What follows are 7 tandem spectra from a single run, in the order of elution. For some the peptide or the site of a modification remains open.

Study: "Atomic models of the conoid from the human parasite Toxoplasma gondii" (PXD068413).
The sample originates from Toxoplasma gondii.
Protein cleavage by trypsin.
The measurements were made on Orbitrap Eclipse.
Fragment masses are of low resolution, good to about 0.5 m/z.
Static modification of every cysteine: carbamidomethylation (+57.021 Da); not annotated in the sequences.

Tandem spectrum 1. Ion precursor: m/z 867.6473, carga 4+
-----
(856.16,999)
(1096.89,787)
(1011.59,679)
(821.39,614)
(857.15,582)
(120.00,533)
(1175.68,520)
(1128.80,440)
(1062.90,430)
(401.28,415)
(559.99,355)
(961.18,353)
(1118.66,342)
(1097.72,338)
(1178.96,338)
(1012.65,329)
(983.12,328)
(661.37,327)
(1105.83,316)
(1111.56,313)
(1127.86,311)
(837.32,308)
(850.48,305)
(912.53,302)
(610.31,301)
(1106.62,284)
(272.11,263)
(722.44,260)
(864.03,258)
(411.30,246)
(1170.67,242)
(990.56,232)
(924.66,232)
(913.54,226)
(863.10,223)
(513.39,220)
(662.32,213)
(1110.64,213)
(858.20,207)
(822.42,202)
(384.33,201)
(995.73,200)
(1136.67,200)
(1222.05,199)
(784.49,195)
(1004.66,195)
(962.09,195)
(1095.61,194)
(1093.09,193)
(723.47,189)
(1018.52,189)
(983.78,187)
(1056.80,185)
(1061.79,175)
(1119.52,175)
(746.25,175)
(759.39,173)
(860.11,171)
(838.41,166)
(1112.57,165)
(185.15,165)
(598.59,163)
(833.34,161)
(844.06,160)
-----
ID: GDTSADLHGEGGLRDSAAPLSDSFVSSDSSFPER as its M+1 isotope
Probability correct: 0.90
Share of listed intensity explained: 32%
Ions assigned:
-----
(856.16,999) = b18(2+)
(1096.89,787) = none
(1011.59,679) = y9
(821.39,614) = none
(857.15,582) = none
(120.00,533) = Imm-F
(1175.68,520) = none
(1128.80,440) = none
(1062.90,430) = none
(401.28,415) = y3
(559.99,355) = none
(961.18,353) = b20(2+)
(1118.66,342) = none
(1097.72,338) = none
(1178.96,338) = b24(2+)
(1012.65,329) = y9 iso1
(983.12,328) = none
(661.37,327) = none
(1105.83,316) = b23(2+)
(1111.56,313) = none
(1127.86,311) = none
(837.32,308) = y7
(850.48,305) = none
(912.53,302) = none
(610.31,301) = none
(1106.62,284) = none
(272.11,263) = none
(722.44,260) = y6
(864.03,258) = none
(411.30,246) = none
(1170.67,242) = none
(990.56,232) = none
(924.66,232) = y8
(913.54,226) = none
(863.10,223) = p-H2O(4+)
(513.39,220) = none
(662.32,213) = none
(1110.64,213) = y10
(858.20,207) = none
(822.42,202) = none
(384.33,201) = y3-NH3
(995.73,200) = b21-H2O(2+)
(1136.67,200) = none
(1222.05,199) = none
(784.49,195) = none
(1004.66,195) = b21(2+)
(962.09,195) = none
(1095.61,194) = none
(1093.09,193) = none
(723.47,189) = none
(1018.52,189) = none
(983.78,187) = none
(1056.80,185) = none
(1061.79,175) = none
(1119.52,175) = none
(746.25,175) = none
(759.39,173) = none
(860.11,171) = none
(838.41,166) = y7 iso1
(1112.57,165) = none
(185.15,165) = none
(598.59,163) = none
(833.34,161) = none
(844.06,160) = none
-----

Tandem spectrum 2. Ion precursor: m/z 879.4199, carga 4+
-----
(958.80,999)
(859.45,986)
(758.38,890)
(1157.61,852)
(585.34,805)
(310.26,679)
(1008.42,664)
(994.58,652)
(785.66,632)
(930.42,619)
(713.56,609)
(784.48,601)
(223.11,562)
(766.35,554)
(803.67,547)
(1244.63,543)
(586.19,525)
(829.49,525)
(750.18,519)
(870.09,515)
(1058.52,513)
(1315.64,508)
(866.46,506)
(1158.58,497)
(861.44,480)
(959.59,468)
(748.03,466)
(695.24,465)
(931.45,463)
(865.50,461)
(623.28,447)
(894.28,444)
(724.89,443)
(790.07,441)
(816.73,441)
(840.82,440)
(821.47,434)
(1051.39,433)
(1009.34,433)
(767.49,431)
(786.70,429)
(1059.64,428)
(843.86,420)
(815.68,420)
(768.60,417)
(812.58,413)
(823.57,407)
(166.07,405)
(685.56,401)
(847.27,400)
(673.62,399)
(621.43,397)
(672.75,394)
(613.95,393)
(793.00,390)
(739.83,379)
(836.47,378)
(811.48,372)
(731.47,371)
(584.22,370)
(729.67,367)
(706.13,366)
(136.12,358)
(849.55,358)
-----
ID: VEQSQLTGESVTVNKDAEVLAASYEDCEVQSK as its M+1 isotope
Probability correct: 0.85
Share of listed intensity explained: 18%
Ions assigned:
-----
(958.80,999) = b18(2+)
(859.45,986) = none
(758.38,890) = none
(1157.61,852) = y9
(585.34,805) = none
(310.26,679) = none
(1008.42,664) = b19(2+)
(994.58,652) = y8
(785.66,632) = none
(930.42,619) = none
(713.56,609) = none
(784.48,601) = none
(223.11,562) = none
(766.35,554) = none
(803.67,547) = none
(1244.63,543) = y10
(586.19,525) = none
(829.49,525) = none
(750.18,519) = none
(870.09,515) = none
(1058.52,513) = none
(1315.64,508) = y11
(866.46,506) = none
(1158.58,497) = none
(861.44,480) = none
(959.59,468) = none
(748.03,466) = none
(695.24,465) = none
(931.45,463) = none
(865.50,461) = y7
(623.28,447) = none
(894.28,444) = b17(2+)
(724.89,443) = none
(790.07,441) = none
(816.73,441) = none
(840.82,440) = none
(821.47,434) = none
(1051.39,433) = none
(1009.34,433) = none
(767.49,431) = none
(786.70,429) = none
(1059.64,428) = none
(843.86,420) = none
(815.68,420) = none
(768.60,417) = none
(812.58,413) = none
(823.57,407) = none
(166.07,405) = none
(685.56,401) = b6
(847.27,400) = none
(673.62,399) = none
(621.43,397) = none
(672.75,394) = none
(613.95,393) = none
(793.00,390) = none
(739.83,379) = none
(836.47,378) = none
(811.48,372) = none
(731.47,371) = none
(584.22,370) = none
(729.67,367) = none
(706.13,366) = none
(136.12,358) = Imm-Y
(849.55,358) = none
-----

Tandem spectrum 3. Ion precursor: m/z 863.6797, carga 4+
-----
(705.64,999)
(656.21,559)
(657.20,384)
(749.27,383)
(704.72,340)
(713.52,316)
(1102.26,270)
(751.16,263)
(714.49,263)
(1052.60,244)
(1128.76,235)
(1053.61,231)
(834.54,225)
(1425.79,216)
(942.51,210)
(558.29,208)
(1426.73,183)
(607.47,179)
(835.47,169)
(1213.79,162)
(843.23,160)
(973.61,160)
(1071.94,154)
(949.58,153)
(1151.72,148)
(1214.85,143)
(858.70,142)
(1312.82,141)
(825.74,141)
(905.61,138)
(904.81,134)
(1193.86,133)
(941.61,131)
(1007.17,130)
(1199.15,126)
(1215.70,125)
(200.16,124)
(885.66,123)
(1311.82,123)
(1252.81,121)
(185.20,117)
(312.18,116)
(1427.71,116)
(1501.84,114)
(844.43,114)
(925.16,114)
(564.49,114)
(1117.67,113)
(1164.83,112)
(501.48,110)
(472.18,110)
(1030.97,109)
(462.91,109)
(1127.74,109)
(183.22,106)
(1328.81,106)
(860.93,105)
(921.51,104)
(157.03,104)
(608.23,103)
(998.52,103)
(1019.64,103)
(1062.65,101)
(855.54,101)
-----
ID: ILTAKN[Deamidated]NSVLAALEDQCLAPGGSDEKFLSTCK
Probability correct: 0.40
Alternatives: ILTAKNN[Deamidated]SVLAALEDQCLAPGGSDEKFLSTCK (prob. 0.40)
The doubt is over which residue is modified.
Ions assigned (first sequence):
-----
(705.64,999) = none
(656.21,559) = b13(2+)
(657.20,384) = none
(749.27,383) = y14(2+)
(704.72,340) = none
(713.52,316) = y13(2+)
(1102.26,270) = none
(751.16,263) = none
(714.49,263) = none
(1052.60,244) = none
(1128.76,235) = none
(1053.61,231) = none
(834.54,225) = none
(1425.79,216) = y13
(942.51,210) = b9
(558.29,208) = none
(1426.73,183) = y13 iso1
(607.47,179) = none
(835.47,169) = none
(1213.79,162) = none
(843.23,160) = none
(973.61,160) = none
(1071.94,154) = y19(2+)
(949.58,153) = y17(2+)
(1151.72,148) = none
(1214.85,143) = none
(858.70,142) = none
(1312.82,141) = none
(825.74,141) = none
(905.61,138) = none
(904.81,134) = none
(1193.86,133) = none
(941.61,131) = none
(1007.17,130) = y18(2+)
(1199.15,126) = y22(2+)
(1215.70,125) = none
(200.16,124) = none
(885.66,123) = y16(2+)
(1311.82,123) = none
(1252.81,121) = none
(185.20,117) = none
(312.18,116) = none
(1427.71,116) = none
(1501.84,114) = none
(844.43,114) = none
(925.16,114) = none
(564.49,114) = none
(1117.67,113) = none
(1164.83,112) = none
(501.48,110) = none
(472.18,110) = none
(1030.97,109) = none
(462.91,109) = none
(1127.74,109) = y9 or y20(2+)
(183.22,106) = none
(1328.81,106) = y12
(860.93,105) = none
(921.51,104) = none
(157.03,104) = none
(608.23,103) = none
(998.52,103) = none
(1019.64,103) = none
(1062.65,101) = b20(2+) or y19-H2O(2+)
(855.54,101) = none
-----

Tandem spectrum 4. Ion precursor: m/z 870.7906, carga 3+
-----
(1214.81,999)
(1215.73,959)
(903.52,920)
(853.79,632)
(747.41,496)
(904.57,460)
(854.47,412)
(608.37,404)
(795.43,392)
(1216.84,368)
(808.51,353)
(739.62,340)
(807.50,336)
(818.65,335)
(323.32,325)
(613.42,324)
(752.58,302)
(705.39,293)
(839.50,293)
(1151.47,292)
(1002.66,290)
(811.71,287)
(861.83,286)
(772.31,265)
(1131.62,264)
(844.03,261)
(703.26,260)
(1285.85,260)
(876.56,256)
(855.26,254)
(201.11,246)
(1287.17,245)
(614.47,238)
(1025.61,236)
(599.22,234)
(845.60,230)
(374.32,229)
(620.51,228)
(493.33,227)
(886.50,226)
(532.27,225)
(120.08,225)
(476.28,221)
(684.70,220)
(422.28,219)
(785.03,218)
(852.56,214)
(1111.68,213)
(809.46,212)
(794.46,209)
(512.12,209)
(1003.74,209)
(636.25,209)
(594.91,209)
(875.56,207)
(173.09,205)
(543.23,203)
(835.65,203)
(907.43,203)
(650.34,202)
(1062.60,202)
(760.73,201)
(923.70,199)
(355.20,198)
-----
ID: SLCDKEGLPPQVAPDALLQTISEK as its M+1 isotope
Probability correct: 0.90
Share of listed intensity explained: 34%
Ions assigned:
-----
(1214.81,999) = y11
(1215.73,959) = y11 iso1
(903.52,920) = b8
(853.79,632) = y16(2+)
(747.41,496) = none
(904.57,460) = b8 iso1
(854.47,412) = none
(608.37,404) = none
(795.43,392) = b15-H2O(2+)
(1216.84,368) = none
(808.51,353) = none
(739.62,340) = none
(807.50,336) = none
(818.65,335) = y7
(323.32,325) = none
(613.42,324) = b11(2+)
(752.58,302) = none
(705.39,293) = y6
(839.50,293) = none
(1151.47,292) = none
(1002.66,290) = y9
(811.71,287) = none
(861.83,286) = none
(772.31,265) = none
(1131.62,264) = none
(844.03,261) = none
(703.26,260) = none
(1285.85,260) = y12
(876.56,256) = none
(855.26,254) = none
(201.11,246) = b2
(1287.17,245) = none
(614.47,238) = none
(1025.61,236) = none
(599.22,234) = none
(845.60,230) = none
(374.32,229) = none
(620.51,228) = none
(493.33,227) = none
(886.50,226) = b8-NH3
(532.27,225) = none
(120.08,225) = none
(476.28,221) = y4 or b4
(684.70,220) = none
(422.28,219) = none
(785.03,218) = none
(852.56,214) = none
(1111.68,213) = none
(809.46,212) = none
(794.46,209) = none
(512.12,209) = none
(1003.74,209) = none
(636.25,209) = none
(594.91,209) = none
(875.56,207) = none
(173.09,205) = none
(543.23,203) = none
(835.65,203) = none
(907.43,203) = none
(650.34,202) = none
(1062.60,202) = none
(760.73,201) = none
(923.70,199) = none
(355.20,198) = none
-----

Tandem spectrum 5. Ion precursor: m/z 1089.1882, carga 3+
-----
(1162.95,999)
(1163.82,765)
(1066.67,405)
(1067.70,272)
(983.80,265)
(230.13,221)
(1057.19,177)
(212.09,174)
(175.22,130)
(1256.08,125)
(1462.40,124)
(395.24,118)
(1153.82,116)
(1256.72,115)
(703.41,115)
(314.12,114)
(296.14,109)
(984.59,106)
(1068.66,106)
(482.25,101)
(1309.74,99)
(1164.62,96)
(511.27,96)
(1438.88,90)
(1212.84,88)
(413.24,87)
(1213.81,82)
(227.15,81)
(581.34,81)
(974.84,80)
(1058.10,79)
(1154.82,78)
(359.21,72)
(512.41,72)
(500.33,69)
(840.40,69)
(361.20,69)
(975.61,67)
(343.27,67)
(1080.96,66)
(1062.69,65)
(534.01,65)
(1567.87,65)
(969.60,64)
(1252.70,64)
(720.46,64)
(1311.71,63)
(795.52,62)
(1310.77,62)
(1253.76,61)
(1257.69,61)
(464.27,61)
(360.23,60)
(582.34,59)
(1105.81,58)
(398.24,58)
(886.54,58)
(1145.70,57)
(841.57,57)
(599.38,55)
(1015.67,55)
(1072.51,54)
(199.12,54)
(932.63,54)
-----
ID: DNLPESVSVPNFPTSLEEGWPEHSAAIADR as its M+1 isotope
Probability correct: 0.55
Alternatives: DNLPESVSVPN[Deamidated]FPTSLEEGWPEHSAAIADR (prob. 0.45)
Either deamidation, or the instrument picked a heavier isotope.
Ions assigned (first sequence):
-----
(1162.95,999) = y21(2+)
(1163.82,765) = none
(1066.67,405) = y10
(1067.70,272) = y10 iso1
(983.80,265) = y18(2+)
(230.13,221) = b2
(1057.19,177) = y19(2+)
(212.09,174) = b2-H2O
(175.22,130) = y1
(1256.08,125) = y23(2+)
(1462.40,124) = none
(395.24,118) = none
(1153.82,116) = y21-H2O(2+)
(1256.72,115) = none
(703.41,115) = y7
(314.12,114) = none
(296.14,109) = none
(984.59,106) = none
(1068.66,106) = none
(482.25,101) = none
(1309.74,99) = y12
(1164.62,96) = none
(511.27,96) = none
(1438.88,90) = y13
(1212.84,88) = none
(413.24,87) = none
(1213.81,82) = none
(227.15,81) = none
(581.34,81) = none
(974.84,80) = y27(3+) or y18-H2O(2+)
(1058.10,79) = none
(1154.82,78) = none
(359.21,72) = none
(512.41,72) = none
(500.33,69) = none
(840.40,69) = none
(361.20,69) = y3
(975.61,67) = none
(343.27,67) = none
(1080.96,66) = none
(1062.69,65) = none
(534.01,65) = y10(2+)
(1567.87,65) = y14
(969.60,64) = y9
(1252.70,64) = y11
(720.46,64) = none
(1311.71,63) = none
(795.52,62) = none
(1310.77,62) = y12 iso1
(1253.76,61) = y11 iso1
(1257.69,61) = none
(464.27,61) = none
(360.23,60) = none
(582.34,59) = none
(1105.81,58) = none
(398.24,58) = none
(886.54,58) = none
(1145.70,57) = none
(841.57,57) = none
(599.38,55) = y6-NH3
(1015.67,55) = none
(1072.51,54) = none
(199.12,54) = none
(932.63,54) = none
-----

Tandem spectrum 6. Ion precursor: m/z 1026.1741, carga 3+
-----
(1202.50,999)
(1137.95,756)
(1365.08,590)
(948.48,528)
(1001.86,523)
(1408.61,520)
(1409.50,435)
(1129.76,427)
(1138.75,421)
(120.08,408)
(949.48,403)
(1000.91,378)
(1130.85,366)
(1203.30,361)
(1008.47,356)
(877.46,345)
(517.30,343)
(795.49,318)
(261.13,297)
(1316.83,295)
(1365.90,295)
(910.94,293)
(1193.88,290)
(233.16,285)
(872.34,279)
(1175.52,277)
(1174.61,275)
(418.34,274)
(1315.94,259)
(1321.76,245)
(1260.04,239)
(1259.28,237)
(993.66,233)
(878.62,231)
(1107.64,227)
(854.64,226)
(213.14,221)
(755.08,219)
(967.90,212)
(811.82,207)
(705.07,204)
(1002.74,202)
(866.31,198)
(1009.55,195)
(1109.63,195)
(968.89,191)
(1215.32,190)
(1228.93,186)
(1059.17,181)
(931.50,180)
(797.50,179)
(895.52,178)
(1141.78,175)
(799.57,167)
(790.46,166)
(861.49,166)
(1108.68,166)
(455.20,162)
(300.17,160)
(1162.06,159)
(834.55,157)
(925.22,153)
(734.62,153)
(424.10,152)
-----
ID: FLSPDIEGTDGRLPN[Deamidated]QDIVNVFMAEAAR
Probability correct: 0.60
Alternatives: FLSPDIEGTDGRLPNQ[Deamidated]DIVNVFMAEAAR (prob. 0.15); FLSPDIEGTDGRLPNQDIVN[Deamidated]VFMAEAAR (prob. 0.10)
The doubt is over which residue is modified.
Ions assigned (first sequence):
-----
(1202.50,999) = y22(2+)
(1137.95,756) = y21(2+)
(1365.08,590) = y25(2+)
(948.48,528) = none
(1001.86,523) = y18(2+)
(1408.61,520) = y26(2+)
(1409.50,435) = none
(1129.76,427) = none
(1138.75,421) = none
(120.08,408) = Imm-F
(949.48,403) = none
(1000.91,378) = none
(1130.85,366) = none
(1203.30,361) = none
(1008.47,356) = y9
(877.46,345) = none
(517.30,343) = y5
(795.49,318) = y7
(261.13,297) = b2
(1316.83,295) = y24(2+)
(1365.90,295) = none
(910.94,293) = none
(1193.88,290) = none
(233.16,285) = a2
(872.34,279) = none
(1175.52,277) = none
(1174.61,275) = none
(418.34,274) = none
(1315.94,259) = none
(1321.76,245) = none
(1260.04,239) = none
(1259.28,237) = y23(2+)
(993.66,233) = none
(878.62,231) = none
(1107.64,227) = y10
(854.64,226) = none
(213.14,221) = none
(755.08,219) = none
(967.90,212) = none
(811.82,207) = none
(705.07,204) = none
(1002.74,202) = none
(866.31,198) = none
(1009.55,195) = y9 iso1
(1109.63,195) = y20(2+)
(968.89,191) = none
(1215.32,190) = b22(2+)
(1228.93,186) = none
(1059.17,181) = y19(2+)
(931.50,180) = none
(797.50,179) = none
(895.52,178) = none
(1141.78,175) = b21(2+)
(799.57,167) = none
(790.46,166) = none
(861.49,166) = none
(1108.68,166) = y10 iso1
(455.20,162) = none
(300.17,160) = y3-NH3
(1162.06,159) = none
(834.55,157) = none
(925.22,153) = none
(734.62,153) = none
(424.10,152) = none
-----

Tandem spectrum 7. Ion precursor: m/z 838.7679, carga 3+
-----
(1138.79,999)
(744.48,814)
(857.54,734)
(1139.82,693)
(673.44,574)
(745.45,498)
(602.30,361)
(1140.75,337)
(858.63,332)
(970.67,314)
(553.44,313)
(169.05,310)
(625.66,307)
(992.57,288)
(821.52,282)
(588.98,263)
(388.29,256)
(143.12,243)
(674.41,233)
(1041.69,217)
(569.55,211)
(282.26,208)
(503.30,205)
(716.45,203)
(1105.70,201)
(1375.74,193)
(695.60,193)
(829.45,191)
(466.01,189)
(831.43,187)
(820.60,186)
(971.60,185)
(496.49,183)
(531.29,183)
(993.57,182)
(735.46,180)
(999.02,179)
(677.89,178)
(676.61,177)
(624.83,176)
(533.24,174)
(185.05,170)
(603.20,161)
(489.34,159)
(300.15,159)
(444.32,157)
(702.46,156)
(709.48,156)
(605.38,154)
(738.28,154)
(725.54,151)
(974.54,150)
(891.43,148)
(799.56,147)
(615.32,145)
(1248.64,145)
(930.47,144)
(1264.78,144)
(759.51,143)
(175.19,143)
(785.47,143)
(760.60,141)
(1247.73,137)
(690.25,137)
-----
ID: EFQGLCAEGIAAQPAILAAVDAAAR as its M+1 isotope
Probability correct: 0.99
Share of listed intensity explained: 57%
Ions assigned:
-----
(1138.79,999) = y12
(744.48,814) = y8
(857.54,734) = y9
(1139.82,693) = y12 iso1
(673.44,574) = y7
(745.45,498) = y8 iso1
(602.30,361) = y6
(1140.75,337) = none
(858.63,332) = y9 iso1
(970.67,314) = y10
(553.44,313) = b10(2+)
(169.05,310) = none
(625.66,307) = none
(992.57,288) = b9
(821.52,282) = none
(588.98,263) = b11(2+)
(388.29,256) = y4
(143.12,243) = none
(674.41,233) = y7 iso1
(1041.69,217) = y11
(569.55,211) = none
(282.26,208) = none
(503.30,205) = y5
(716.45,203) = none
(1105.70,201) = b10
(1375.74,193) = b13
(695.60,193) = none
(829.45,191) = none
(466.01,189) = none
(831.43,187) = none
(820.60,186) = none
(971.60,185) = y10 iso1
(496.49,183) = none
(531.29,183) = none
(993.57,182) = b9 iso1
(735.46,180) = b6
(999.02,179) = none
(677.89,178) = none
(676.61,177) = none
(624.83,176) = none
(533.24,174) = none
(185.05,170) = none
(603.20,161) = y6 iso1
(489.34,159) = none
(300.15,159) = none
(444.32,157) = b4-H2O
(702.46,156) = none
(709.48,156) = none
(605.38,154) = none
(738.28,154) = none
(725.54,151) = none
(974.54,150) = b9-H2O
(891.43,148) = none
(799.56,147) = none
(615.32,145) = b12-H2O(2+)
(1248.64,145) = none
(930.47,144) = none
(1264.78,144) = none
(759.51,143) = none
(175.19,143) = y1
(785.47,143) = none
(760.60,141) = none
(1247.73,137) = b12
(690.25,137) = none
-----